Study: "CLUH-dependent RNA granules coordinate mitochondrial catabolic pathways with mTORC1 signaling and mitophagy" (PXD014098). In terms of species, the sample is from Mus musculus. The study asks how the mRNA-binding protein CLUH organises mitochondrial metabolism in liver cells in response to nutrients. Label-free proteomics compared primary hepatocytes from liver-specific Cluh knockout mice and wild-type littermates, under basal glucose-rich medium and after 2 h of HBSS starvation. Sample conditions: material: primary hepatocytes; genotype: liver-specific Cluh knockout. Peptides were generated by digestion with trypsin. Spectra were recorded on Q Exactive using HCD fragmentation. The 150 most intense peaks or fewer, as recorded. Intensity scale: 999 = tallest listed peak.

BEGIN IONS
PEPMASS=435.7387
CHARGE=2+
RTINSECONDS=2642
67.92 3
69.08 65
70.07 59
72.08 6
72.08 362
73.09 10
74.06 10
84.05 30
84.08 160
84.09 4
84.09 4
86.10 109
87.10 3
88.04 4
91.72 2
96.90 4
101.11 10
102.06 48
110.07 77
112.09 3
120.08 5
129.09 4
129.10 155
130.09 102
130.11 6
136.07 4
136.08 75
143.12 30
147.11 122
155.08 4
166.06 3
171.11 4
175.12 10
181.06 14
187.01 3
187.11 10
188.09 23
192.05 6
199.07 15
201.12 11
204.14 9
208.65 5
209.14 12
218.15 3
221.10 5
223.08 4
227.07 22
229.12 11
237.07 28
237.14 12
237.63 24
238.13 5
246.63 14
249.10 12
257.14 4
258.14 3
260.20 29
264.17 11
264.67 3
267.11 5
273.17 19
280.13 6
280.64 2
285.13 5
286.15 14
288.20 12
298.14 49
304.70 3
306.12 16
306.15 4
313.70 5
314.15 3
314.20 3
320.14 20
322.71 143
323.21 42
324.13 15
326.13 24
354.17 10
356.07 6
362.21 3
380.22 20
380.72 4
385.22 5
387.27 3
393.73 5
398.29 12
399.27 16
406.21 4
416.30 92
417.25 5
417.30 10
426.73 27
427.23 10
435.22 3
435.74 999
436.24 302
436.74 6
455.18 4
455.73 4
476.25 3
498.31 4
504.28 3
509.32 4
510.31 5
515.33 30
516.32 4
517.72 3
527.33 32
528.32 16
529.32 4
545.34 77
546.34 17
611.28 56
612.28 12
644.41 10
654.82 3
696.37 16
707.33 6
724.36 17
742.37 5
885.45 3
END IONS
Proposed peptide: [Gln->pyro-Glu]-QDVERLK
Probability correct: 99%
Elemental formula: C37H63N11O13 | Calculated mass: 869.4607 Da | Precursor mass error: +2.5 ppm | Backbone bonds with an ion: 6 of 6 | Taxon: Mus musculus
Annotation: Imm-V at 72.08, Imm-V M+1 at 73.09, a1 at 84.05, Imm-K-NH3 at 84.08, Imm-L/I at 86.10, Imm-L/I M+1 at 87.10, Imm-D at 88.04, Imm-K at 101.11, Imm-E at 102.06, Imm-R-NH3 at 112.09, y1-H2O at 129.10, y1-NH3 at 130.09, y1-H2O M+1 at 130.11, y1 at 147.11, a2 at 199.07, internal VE-CO at 201.12, b2 at 227.07, internal VE at 229.12, y2 at 260.20, y4-H2O 2+ at 264.17, y4-H2O 2+ M+1 at 264.67, y4 2+ at 273.17, internal ER at 286.15, a3 at 298.14, y5-H2O 2+ at 313.70, y5-NH3 2+ at 314.20, y5 2+ at 322.71, y5 2+ M+1 at 323.21, b3 at 326.13, b6-NH3 2+ at 354.17, y6 2+ at 380.22, y6 2+ M+1 at 380.72, internal VER at 385.22, y3-H2O at 398.29, y3-NH3 at 399.27, y3 at 416.30, y3 M+1 at 417.30, precursor-H2O 2+ at 426.73, precursor-H2O 2+ M+1 at 427.23, precursor 2+ at 435.74, precursor 2+ M+1 at 436.24, precursor 2+ M+2 at 436.74, b4 at 455.18, internal VERL at 498.31, y4-H2O at 527.33, y4-NH3 at 528.32, y4-NH3 M+1 at 529.32, y4 at 545.34, y4 M+1 at 546.34, b5 at 611.28, b5 M+1 at 612.28, y5 at 644.41, a6 at 696.37, b6-NH3 at 707.33, b6 at 724.36